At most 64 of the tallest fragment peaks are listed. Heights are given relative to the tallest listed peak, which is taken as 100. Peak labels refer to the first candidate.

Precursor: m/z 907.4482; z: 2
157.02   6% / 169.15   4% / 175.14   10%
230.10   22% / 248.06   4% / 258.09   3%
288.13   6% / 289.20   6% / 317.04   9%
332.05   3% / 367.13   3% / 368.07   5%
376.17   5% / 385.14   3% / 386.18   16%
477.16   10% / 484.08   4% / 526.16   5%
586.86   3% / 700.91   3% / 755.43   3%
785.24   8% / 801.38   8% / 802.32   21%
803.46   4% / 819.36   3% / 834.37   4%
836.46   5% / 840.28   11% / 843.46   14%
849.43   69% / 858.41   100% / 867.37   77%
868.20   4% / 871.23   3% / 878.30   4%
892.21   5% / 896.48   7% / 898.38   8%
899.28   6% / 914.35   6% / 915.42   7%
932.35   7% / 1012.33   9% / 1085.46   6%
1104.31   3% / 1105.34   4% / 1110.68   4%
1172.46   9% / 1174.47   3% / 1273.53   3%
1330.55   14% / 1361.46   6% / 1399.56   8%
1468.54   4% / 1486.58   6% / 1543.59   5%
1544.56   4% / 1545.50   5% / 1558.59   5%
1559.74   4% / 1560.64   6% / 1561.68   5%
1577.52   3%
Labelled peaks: 175.14 (y1 +R) | 477.16 (y4 +QSS) | 802.32 (y7 +PVE) | 915.42 (y8 +L) | 1085.46 (y10 +GL) | 1172.46 (y11 +S) | 586.86 (y11++) | 1273.53 (y12 +T) | 1330.55 (y13 +G) | 317.04 (b1 +(tmt)-S) | 484.08 (b2 +S(ph)) | 1012.33 (b8) | 157.02 (y1-H2O) | 332.05 (y3-NH3) | 785.24 (y7-NH3) | 1399.56 (y14-H3PO4) | 386.18 (b2-H3PO4) | 801.38 (b7-H3PO4) | 914.35 (b8-H3PO4) | 858.41 (parent-H3PO4++) | 803.46 (y7 M+1)
Plausible peptides: {"(tmt)-SS(ph)GTSGLLPVEQSSR": "90%", "(tmt)-S(ph)SGTSGLLPVEQSSR": "5%"}
The fragments leave the site open.
Chemical formula: C69[13C]4H126N20[15N]O30P
Order taken from the database: G6-L7, P9-E11, Q12-S14

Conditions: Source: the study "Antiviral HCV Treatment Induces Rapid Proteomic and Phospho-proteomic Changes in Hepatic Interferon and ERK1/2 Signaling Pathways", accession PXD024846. The sample was sourced from Homo sapiens. Experimental condition: material: liver biopsy; clinical group: chronic hepatitis C virus infection; treatment: before and after direct-acting antiviral therapy mixed in TMT plex. The spectra were recorded on Orbitrap Fusion. The fragment scans are low resolution (about ±0.5 m/z).